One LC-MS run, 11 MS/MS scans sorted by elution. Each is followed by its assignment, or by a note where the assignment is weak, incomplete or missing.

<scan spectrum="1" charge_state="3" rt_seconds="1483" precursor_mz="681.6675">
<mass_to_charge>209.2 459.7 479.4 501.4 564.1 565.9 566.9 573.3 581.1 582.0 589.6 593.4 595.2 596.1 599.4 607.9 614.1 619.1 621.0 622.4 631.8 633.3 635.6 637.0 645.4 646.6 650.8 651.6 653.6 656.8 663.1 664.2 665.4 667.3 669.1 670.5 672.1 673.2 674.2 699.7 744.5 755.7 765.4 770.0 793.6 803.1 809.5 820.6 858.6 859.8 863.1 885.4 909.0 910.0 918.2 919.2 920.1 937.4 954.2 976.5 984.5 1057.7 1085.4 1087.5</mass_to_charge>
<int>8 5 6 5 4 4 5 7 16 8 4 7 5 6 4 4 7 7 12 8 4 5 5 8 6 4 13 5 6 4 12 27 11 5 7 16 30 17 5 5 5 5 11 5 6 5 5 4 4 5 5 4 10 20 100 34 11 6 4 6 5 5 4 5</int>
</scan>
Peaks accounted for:
918.2	y17++
664.2	a7
650.8	b12++
909.0	y17-H2O++
209.2	b2
645.4	y6
744.5	y7
Top hit: HAPIN[+0.9840]SAQHLDNVDQTGPK
Est. probability: 35%
Next best: HAPINSAQ[+0.9840]HLDNVDQTGPK (20%); HAPINSAQHLDN[+0.9840]VDQTGPK (10%)
These differ only in where the modification sits.

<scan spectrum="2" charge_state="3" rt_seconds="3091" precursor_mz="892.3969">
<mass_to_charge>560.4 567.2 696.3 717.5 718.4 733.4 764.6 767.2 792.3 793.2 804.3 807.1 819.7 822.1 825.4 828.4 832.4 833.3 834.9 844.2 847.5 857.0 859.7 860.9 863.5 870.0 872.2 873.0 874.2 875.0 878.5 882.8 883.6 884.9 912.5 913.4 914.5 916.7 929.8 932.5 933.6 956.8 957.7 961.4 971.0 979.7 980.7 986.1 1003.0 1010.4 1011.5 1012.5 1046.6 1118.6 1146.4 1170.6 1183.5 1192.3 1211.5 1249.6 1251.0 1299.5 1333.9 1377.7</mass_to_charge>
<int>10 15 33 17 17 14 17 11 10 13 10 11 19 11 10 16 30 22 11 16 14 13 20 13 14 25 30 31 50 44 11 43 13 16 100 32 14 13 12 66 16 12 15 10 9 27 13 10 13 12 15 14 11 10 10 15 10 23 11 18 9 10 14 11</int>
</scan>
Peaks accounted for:
912.5	y8
932.5	b9
882.8	b17++
696.3	y6
913.4	y8 isotope
872.2	y16++
979.7	y18++
1249.6	b12
764.6	y14++
933.6	b9 isotope
567.2	y5
1011.5	y9
1377.7	b13
825.4	y7
1183.5	y11
1251.0	b24++
Top hit: FQGASNLTLSETQN[+0.9840]GDVSEETM[+15.9949]GSR
Est. probability: 95%
Modified residues: deamidation on N14 and oxidation on M22 | Calculated monoisotopic mass: 2674.1664 Da

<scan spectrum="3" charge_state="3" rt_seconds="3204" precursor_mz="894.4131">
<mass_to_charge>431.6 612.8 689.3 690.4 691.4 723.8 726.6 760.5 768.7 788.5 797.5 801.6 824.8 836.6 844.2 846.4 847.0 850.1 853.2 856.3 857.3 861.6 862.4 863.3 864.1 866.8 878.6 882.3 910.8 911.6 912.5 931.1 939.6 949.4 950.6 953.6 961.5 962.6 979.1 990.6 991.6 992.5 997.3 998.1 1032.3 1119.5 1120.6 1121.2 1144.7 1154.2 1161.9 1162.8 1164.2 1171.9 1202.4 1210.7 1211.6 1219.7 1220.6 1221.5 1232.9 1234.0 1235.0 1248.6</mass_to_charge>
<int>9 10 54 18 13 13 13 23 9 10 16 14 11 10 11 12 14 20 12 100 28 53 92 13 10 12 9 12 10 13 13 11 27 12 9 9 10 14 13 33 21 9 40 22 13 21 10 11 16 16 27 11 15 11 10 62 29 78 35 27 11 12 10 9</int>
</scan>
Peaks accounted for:
1219.7	b22++
1210.7	b22-H2O++
689.3	y7
861.6	y9
997.3	b17++
990.6	y10
760.5	y8
1119.5	b20++ or y11
991.6	y10 isotope
797.5	b14-H3PO4++
801.6	y15++
961.5	b16++
836.6	b7
Top hit: KSFSKEELMSS[+79.9663]DLEETAGSTSIPK
Est. probability: 45%
Next best: KSFSKEELMS[+79.9663]SDLEETAGSTSIPK (45%)
These differ only in where the modification sits.

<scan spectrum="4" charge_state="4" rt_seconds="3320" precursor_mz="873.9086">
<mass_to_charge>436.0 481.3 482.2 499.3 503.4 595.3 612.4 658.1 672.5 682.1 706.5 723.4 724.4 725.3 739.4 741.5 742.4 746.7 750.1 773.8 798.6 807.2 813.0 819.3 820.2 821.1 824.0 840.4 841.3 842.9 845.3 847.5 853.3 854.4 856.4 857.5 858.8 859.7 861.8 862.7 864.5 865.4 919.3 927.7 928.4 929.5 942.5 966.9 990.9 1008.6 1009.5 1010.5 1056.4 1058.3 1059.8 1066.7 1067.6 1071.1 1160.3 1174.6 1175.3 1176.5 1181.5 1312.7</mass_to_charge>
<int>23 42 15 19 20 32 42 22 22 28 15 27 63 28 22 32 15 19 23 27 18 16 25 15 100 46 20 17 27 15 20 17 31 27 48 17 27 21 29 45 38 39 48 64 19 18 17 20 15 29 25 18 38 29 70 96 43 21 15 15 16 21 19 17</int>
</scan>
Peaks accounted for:
1008.6	y19++
682.1	b11++
739.4	b12++
1176.5	b10
845.3	y23+++
928.4	b15++
942.5	b8-H2O
1312.7	b23++
819.3	y16++
Top hit: LN[+0.9840]VFKNDQDTWDYTNPNLSGQGDPGSNPNKR
Est. probability: 10%
Next best: LNVFKN[+0.9840]DQDTWDYTNPNLSGQGDPGSNPNKR (10%); LNVFKNDQDTWDYTNPNLSGQGDPGSNPN[+0.9840]KR (10%); LNVFKNDQDTWDYTN[+0.9840]PNLSGQGDPGSNPNKR (10%)
These differ only in where the modification sits.

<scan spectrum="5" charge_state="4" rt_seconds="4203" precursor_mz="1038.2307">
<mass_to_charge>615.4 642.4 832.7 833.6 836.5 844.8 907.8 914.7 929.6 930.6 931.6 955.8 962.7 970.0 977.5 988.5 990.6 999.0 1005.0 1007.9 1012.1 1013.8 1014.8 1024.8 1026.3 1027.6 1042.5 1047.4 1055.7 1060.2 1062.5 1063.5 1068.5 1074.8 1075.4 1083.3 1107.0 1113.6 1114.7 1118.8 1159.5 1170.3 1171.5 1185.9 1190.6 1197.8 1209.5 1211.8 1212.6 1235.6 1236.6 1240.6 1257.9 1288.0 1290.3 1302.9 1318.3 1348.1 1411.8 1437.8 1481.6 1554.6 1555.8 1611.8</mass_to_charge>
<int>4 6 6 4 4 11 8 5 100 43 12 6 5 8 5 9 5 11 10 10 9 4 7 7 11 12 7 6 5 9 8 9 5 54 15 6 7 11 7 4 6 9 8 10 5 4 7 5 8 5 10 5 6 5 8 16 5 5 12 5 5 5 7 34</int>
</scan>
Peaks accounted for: -
Top hit: not identified

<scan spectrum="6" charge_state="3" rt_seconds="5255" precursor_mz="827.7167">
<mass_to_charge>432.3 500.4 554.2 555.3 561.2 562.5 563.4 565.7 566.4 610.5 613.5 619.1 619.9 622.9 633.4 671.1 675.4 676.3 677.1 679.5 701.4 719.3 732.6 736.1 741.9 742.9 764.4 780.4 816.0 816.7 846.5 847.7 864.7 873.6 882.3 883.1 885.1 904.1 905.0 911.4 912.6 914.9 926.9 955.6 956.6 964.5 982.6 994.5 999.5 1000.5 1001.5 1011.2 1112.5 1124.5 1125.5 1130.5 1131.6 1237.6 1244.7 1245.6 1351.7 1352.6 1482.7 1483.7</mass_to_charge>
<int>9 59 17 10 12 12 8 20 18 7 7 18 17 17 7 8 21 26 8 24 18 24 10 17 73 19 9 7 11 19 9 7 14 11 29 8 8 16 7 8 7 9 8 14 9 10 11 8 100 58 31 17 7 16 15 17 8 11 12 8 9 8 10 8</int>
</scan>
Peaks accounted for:
999.5	y8
741.9	b12++
500.4	y8++
1000.5	y8 isotope
882.3	b7 or y14++
676.3	b11++
679.5	y11++
719.3	b6
675.4	y5
565.7	y9++
619.1	b10++
1011.2	b8
1130.5	y9
736.1	y12++
554.2	b5-H2O
622.9	y10++
904.1	b15++
1124.5	b9
955.6	y15++
1244.7	y10
561.2	y4
1237.6	b10
1482.7	b12
1351.7	b11
432.3	y3
1131.6	y9 isotope
1245.6	y10 isotope
1483.7	b12 isotope
994.5	b8-NH3
1352.6	b11 isotope
610.5	b10-H2O++
Top hit: EQQN[+0.9840]AFYEILNMPNLNEEQR
Est. probability: 55%
Next best: EQQ[+0.9840]NAFYEILNMPNLNEEQR (30%); EQ[+0.9840]QNAFYEILNMPNLNEEQR (15%)
These differ only in where the modification sits.

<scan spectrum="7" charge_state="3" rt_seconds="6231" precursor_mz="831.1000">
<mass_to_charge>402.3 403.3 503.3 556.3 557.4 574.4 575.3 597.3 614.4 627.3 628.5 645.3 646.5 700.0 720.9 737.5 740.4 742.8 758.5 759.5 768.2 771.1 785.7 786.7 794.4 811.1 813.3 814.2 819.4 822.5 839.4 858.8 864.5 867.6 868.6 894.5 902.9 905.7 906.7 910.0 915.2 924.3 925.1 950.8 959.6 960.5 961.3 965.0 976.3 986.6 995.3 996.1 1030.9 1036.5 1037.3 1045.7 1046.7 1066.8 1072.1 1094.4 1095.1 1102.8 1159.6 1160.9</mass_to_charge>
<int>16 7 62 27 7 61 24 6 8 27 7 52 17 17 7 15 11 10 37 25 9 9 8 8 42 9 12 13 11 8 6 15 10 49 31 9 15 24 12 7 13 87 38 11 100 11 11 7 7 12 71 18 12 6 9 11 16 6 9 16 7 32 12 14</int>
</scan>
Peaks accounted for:
959.6	b17++
924.3	b16++
995.3	b18++
503.3	y4
574.4	y5
645.3	y6
867.6	b15++
794.4	b14++
758.5	y7
1102.8	b20++
556.3	y5-H2O
575.3	y5 isotope
905.7	y8
646.5	y6 isotope
402.3	y3
737.5	b13++
915.2	b16-H2O++
906.7	y8 isotope
1045.7	b19++
740.4	y19+++ or y7-H2O
614.4	b6
597.3	b6-NH3
1036.5	b19-H2O++
Top hit: N[+0.9840]GTLNIKQDDPFELFIAATNIR
Est. probability: 85%
Next best: NGTLN[+0.9840]IKQDDPFELFIAATNIR (10%)
These differ only in where the modification sits.
Modified residues: deamidation on N1 | Calculated monoisotopic mass: 2490.2755 Da

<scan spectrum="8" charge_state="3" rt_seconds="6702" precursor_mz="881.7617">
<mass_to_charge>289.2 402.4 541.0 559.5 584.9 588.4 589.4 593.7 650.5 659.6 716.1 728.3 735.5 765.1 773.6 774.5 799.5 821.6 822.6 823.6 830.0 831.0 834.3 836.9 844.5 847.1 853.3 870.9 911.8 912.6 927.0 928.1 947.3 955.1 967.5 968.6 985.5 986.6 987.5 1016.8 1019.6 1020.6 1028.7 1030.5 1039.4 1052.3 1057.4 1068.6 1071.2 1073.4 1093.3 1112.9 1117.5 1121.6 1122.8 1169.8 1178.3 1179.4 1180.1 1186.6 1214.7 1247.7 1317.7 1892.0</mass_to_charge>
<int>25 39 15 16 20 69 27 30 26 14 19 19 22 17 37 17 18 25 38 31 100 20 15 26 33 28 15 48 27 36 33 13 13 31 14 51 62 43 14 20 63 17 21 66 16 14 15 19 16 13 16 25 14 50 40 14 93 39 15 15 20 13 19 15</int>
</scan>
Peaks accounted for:
830.0	b17++
1178.3	b22++
588.4	y4
1030.5	b11
1019.6	b20-H2O++
985.5	y7
968.6	y7-NH3
1121.6	y19++ or b21++
986.6	y7 isotope
402.4	y3
822.6	y6
773.6	b16++ or b8
844.5	b9
955.1	b19++
911.8	b18++
589.4	y4 isotope
650.5	b14-H2O++
1112.9	b21-H2O++ or y19-H2O++
289.2	y2
735.5	y5
1028.7	b20++
716.1	b15++
1317.7	b14
559.5	b12++
1186.6	b13-H2O
659.6	b14++
967.5	y7-H2O
1117.5	b12
Top hit: ATGATQQDAN[+0.9840]ASSLLDIYSFWLNR
Est. probability: 65%
Next best: ATGATQQ[+0.9840]DANASSLLDIYSFWLNR (15%); ATGATQ[+0.9840]QDANASSLLDIYSFWLNR (10%)
These differ only in where the modification sits.

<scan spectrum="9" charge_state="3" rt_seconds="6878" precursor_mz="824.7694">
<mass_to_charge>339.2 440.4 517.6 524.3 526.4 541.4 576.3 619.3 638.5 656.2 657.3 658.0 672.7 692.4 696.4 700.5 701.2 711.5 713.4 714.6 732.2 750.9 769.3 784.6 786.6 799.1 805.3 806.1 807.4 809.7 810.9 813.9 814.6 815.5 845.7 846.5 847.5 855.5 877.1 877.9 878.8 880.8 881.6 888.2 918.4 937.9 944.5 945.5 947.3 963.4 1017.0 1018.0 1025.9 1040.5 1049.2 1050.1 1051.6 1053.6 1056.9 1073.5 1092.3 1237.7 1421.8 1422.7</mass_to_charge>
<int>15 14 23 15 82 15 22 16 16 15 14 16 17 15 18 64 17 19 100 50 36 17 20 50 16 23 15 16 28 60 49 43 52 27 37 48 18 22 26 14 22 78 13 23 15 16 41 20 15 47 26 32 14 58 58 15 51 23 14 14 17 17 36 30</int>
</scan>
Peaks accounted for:
713.4	y7
526.4	y11++
880.8	b16++
700.5	y14++
809.7	b14++
814.6	y16++
1051.6	y11
784.6	y8
714.6	y7 isotope
944.5	y18++
1421.8	b12
1422.7	b12 isotope
1017.0	b19++
888.2	y17++
855.5	y9
711.5	b12++
696.4	y7-NH3
1092.3	b21-H2O++
638.5	b11-H2O++ or y6-H2O
541.4	y5
440.4	y4
Top hit: NFLPILFN[+0.9840]LYGQPVAAGDTPAPR
Est. probability: 45%
Next best: N[+0.9840]FLPILFNLYGQPVAAGDTPAPR (30%); NFLPILFNLYGQ[+0.9840]PVAAGDTPAPR (15%)
These differ only in where the modification sits.

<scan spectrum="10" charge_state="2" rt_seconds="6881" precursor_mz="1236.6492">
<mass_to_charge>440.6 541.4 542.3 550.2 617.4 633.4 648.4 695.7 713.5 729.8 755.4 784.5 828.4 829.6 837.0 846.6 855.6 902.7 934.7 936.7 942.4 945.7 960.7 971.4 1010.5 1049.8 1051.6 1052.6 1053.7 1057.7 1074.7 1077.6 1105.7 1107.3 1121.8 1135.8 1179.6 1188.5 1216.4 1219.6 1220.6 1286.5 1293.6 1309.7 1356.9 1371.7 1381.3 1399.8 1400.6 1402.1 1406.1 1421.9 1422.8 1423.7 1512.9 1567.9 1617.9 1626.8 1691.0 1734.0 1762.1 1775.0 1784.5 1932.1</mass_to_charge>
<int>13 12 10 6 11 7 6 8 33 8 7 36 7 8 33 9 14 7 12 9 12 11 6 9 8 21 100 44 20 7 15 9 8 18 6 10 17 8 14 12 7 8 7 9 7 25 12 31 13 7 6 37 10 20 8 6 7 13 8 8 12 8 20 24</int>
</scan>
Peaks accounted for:
1051.6	y11
1052.6	y11 isotope
1421.9	b12
784.5	y8
713.5	y7
1399.8	y14
1932.1	b18
1179.6	y12
855.6	y9
440.6	y4
1626.8	y16
541.4	y5
1219.6	b10-NH3 or y13-NH3
1422.8	b12 isotope
846.6	b7
936.7	y10-H2O
1105.7	y21++
1512.9	y15
829.6	b7-NH3
1617.9	b14
1293.6	b11
960.7	b8
Top hit: N[+0.9840]FLPILFNLYGQPVAAGDTPAPR
Est. probability: 80%

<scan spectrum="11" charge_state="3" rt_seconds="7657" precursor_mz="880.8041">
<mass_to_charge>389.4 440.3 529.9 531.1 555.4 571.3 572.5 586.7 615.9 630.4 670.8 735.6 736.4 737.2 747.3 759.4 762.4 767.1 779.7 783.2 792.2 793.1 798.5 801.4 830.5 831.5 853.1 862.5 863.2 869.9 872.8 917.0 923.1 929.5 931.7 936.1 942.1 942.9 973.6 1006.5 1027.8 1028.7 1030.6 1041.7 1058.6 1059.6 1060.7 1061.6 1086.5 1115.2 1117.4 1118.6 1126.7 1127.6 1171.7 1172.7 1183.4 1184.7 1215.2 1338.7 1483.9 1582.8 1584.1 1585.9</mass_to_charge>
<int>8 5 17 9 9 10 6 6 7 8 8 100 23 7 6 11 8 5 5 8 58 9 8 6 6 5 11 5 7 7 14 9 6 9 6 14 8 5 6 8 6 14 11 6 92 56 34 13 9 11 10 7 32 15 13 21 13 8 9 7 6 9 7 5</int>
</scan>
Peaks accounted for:
735.6	b14++
1058.6	y9
792.2	b15++
1059.6	y9 isotope
1126.7	b21++
529.9	y9++
1183.4	b22++
1171.7	y10
759.4	y6
571.3	b11++
929.5	b9
1582.8	b15
630.4	y5
389.4	y3
1338.7	b13-H2O
830.5	y7
Top hit: VLQGVN[+0.9840]GEMVLSQLLPMAEQLLEK
Est. probability: 80%
Next best: VLQ[+0.9840]GVNGEMVLSQLLPMAEQLLEK (5%)
These differ only in where the modification sits.

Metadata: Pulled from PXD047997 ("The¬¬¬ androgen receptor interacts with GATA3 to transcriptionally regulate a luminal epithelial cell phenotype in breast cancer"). Biological source: Homo sapiens. Experimental condition: material: breast cancer cell line chromatin; extract: chromatin immunoprecipitation (RIME). The protein sample was treated with trypsin for digestion. Fragment spectra were generated by CID and measured on LTQ Orbitrap Velos. Fragments were measured at unit resolution, so match them within 0.5 m/z.